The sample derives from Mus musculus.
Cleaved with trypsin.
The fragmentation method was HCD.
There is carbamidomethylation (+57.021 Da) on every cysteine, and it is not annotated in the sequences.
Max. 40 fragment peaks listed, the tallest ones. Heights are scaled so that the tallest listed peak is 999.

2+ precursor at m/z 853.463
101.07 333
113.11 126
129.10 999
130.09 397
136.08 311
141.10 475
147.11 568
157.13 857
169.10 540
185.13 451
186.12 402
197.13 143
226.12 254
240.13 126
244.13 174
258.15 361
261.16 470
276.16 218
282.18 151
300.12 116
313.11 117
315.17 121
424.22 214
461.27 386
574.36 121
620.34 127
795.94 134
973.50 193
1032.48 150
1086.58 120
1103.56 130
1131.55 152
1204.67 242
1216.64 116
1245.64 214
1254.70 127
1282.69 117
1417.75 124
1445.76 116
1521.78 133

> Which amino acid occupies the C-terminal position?
K = lysine.

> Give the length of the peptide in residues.
15 residues.

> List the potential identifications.
ALSTESVERLPVYNK, very strong, 99%

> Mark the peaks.
129.10 -> y1-H2O, 130.09 -> y1-NH3, 136.08 -> immonium Y, 147.11 -> y1, 157.13 -> a2, 185.13 -> b2, 197.13 -> int PV, 244.13 -> y2-NH3, 261.16 -> y2, 424.22 -> y3, 620.34 -> y5, 973.50 -> b9, 1086.58 -> b10, 1204.67 -> y10, 1254.70 -> a12, 1282.69 -> b12, 1445.76 -> b13, 1521.78 -> y13

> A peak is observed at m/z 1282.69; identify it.
The signal at m/z 1282.69 corresponds to b12, namely the first 12 residues (ALSTESVERLPV), charge 1+.

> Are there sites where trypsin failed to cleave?
1 skipped, after R9.